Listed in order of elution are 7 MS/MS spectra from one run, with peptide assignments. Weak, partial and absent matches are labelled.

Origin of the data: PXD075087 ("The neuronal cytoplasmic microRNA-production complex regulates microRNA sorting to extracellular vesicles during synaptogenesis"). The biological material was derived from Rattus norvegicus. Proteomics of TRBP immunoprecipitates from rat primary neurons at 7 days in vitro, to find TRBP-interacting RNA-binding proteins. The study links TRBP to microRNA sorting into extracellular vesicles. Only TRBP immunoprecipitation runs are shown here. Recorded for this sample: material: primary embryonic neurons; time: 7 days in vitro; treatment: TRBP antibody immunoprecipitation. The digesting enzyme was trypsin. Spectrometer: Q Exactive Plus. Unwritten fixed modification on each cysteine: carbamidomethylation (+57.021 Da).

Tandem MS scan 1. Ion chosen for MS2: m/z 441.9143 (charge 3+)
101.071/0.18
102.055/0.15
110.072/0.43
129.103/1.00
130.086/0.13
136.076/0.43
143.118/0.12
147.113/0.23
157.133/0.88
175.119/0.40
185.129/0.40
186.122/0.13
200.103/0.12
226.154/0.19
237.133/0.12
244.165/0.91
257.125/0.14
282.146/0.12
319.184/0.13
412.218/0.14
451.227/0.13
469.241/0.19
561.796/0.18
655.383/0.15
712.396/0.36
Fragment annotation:
| m/z | ion |
|---|---|
| 147.113 | y1 |
| 244.165 | y2 |
| 655.383 | y6 |
| 712.396 | y7 |
| 185.129 | b2 |
| 129.103 | y1-H2O |
| 130.086 | y1-NH3 |
| 226.154 | y2-H2O |
| 319.184 | y6-H2O++ |
| 412.218 | y8-H2O++ |
| 561.796 | y11-NH3++ |
| 157.133 | a2 |
| 186.122 | int(GK) |
| 200.103 | int(AQ) |
| 257.125 | int(AQG) |
| 101.071 | imm Q |
| 102.055 | imm E |
Top hit: IAQGLEGPGKEPK, highly likely, 90%

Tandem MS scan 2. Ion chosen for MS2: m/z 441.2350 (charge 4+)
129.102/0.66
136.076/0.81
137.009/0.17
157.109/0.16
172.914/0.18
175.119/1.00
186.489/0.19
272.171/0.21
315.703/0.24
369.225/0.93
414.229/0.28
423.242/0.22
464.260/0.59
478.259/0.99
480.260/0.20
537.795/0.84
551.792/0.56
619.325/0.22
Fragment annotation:
| m/z | ion |
|---|---|
| 175.119 | y1 |
| 272.171 | y2 |
| 369.225 | y3 |
| 414.229 | b7++ |
| 478.259 | b8++ |
| 551.792 | b9++ |
| 157.109 | y1-H2O |
| 480.260 | y4-NH3 |
| 136.076 | imm Y |
Top hit: RSTRPTQQFYQPPR, highly likely, 90%

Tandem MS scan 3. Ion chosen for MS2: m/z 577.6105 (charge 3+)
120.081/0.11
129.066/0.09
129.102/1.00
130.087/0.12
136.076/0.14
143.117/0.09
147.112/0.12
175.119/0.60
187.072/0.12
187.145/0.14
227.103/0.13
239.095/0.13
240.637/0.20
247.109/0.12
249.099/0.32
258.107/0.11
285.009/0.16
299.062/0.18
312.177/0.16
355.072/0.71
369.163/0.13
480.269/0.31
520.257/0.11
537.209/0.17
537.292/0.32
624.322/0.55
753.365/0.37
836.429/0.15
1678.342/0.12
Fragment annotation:
| m/z | ion |
|---|---|
| 175.119 | y1 |
| 312.177 | y2 |
| 480.269 | y4 |
| 240.637 | y4++ |
| 537.292 | y5 |
| 624.322 | y6 |
| 753.365 | y7 |
| 136.076 | imm Y |
Top hit: LPEYM(ox)VTQESGPAHR, highly likely, 90%

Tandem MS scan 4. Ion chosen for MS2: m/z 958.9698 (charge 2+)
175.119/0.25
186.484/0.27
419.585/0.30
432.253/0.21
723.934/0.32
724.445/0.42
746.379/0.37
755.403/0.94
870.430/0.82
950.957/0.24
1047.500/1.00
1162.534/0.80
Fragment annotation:
| m/z | ion |
|---|---|
| 175.119 | y1 |
| 432.253 | y4 |
| 746.379 | y7 |
| 1047.500 | y10 |
| 1162.534 | y11 |
| 755.403 | b6 |
| 870.430 | b7 |
Top hit: LQRELDDATEANEGLSR, highly likely, 90%

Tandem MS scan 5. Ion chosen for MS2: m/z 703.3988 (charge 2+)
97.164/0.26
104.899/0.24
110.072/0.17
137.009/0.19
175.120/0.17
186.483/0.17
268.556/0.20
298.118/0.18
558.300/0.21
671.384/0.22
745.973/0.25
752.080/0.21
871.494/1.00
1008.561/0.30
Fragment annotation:
| m/z | ion |
|---|---|
| 175.120 | y1 |
| 558.300 | y5 |
| 671.384 | y6 |
| 871.494 | y8 |
| 1008.561 | y9 |
| 110.072 | imm H |
Top hit: VGIQHSLLSQPAR, highly likely, 90%

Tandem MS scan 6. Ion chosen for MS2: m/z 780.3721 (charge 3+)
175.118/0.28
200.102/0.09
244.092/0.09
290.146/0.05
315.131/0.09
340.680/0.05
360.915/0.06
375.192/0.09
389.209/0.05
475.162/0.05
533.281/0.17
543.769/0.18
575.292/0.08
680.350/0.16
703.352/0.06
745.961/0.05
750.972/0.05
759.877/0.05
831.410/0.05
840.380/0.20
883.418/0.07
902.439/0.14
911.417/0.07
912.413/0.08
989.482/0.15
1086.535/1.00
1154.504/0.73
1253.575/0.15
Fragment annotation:
| m/z | ion |
|---|---|
| 175.118 | y1 |
| 290.146 | y2 |
| 389.209 | y3 |
| 575.292 | y4 |
| 703.352 | y5 |
| 831.410 | y6 |
| 902.439 | y7 |
| 989.482 | y8 |
| 1086.535 | y9 |
| 543.769 | y9++ |
| 533.281 | b4 |
| 680.350 | b5 |
| 340.680 | b5++ |
| 840.380 | b6 |
| 911.417 | b7 |
| 1154.504 | b9 |
| 1253.575 | b10 |
| 883.418 | a7 |
| 200.102 | int(AQ) |
| 244.092 | int(QD) |
| 315.131 | int(AQD) |
| 475.162 | int(CAQD) |
| 912.413 | b7 13C |
Top hit: RVYNFCAQDVPSAQQWVDR, almost certain, 99%

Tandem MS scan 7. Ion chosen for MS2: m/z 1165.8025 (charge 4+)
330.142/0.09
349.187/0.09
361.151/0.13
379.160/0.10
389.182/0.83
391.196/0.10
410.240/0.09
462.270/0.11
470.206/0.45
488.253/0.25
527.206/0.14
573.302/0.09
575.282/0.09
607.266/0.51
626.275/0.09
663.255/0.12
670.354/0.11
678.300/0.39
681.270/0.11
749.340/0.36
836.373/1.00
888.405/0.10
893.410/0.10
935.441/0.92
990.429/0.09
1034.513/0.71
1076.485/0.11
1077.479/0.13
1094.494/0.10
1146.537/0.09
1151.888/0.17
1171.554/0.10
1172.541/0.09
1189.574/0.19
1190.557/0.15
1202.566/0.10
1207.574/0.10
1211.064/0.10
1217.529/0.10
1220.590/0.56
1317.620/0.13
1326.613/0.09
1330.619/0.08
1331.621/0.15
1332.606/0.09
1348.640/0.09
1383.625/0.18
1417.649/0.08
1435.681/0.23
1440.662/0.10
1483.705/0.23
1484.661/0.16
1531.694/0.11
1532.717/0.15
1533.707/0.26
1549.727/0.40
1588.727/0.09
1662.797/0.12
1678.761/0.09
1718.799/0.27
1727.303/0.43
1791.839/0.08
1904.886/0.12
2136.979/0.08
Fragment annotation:
| m/z | ion |
|---|---|
| 389.182 | y7++ |
| 1094.494 | y10 |
| 1533.707 | y13 |
| 893.410 | y22+++ |
| 935.441 | b17++ |
| 1189.574 | b30+++ |
| 1076.485 | y10-H2O |
| 1077.479 | y10-NH3 |
| 1330.619 | y22-H2O++ |
Top hit: (ac)-ESHLSTSCLAFQSPNPALTFCVKTHDRLYYM(ox)VAPSAEAM(ox)R, about even, 40%; or ESHLSTSCLAFQSPNPALTFCVK(ac)THDRLYYM(ox)VAPSAEAM(ox)R, less likely, 5%